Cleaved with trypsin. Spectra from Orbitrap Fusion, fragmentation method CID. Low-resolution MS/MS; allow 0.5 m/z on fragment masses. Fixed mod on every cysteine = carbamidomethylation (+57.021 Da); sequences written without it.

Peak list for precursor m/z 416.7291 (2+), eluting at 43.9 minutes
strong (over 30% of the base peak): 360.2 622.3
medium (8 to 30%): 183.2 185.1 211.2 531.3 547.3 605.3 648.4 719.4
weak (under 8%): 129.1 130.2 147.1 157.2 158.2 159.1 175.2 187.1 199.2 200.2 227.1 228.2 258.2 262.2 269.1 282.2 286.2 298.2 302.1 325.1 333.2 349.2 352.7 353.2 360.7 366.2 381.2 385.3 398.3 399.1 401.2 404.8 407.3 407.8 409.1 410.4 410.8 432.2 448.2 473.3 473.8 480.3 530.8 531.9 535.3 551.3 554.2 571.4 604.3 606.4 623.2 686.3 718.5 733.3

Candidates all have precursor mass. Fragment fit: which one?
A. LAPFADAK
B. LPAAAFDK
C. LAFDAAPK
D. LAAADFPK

Option B. Matching the b and y ions to the spectrum gives 10 for A, 13 for B, 7 for C and 7 for D.

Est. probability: 0.99
Explained peaks: 147.1: y1, 183.2: a2, 211.2: b2, 282.2: b3, 353.2: b4, 360.2: y7(2+), 407.8: precursor-H2O(2+), 409.1: y3, 480.3: y4, 551.3: y5, 604.3: y6-H2O, 605.3: y6-NH3, 606.4: y6-NH3 13C, 622.3: y6, 623.2: y6 13C, 686.3: b7, 719.4: y7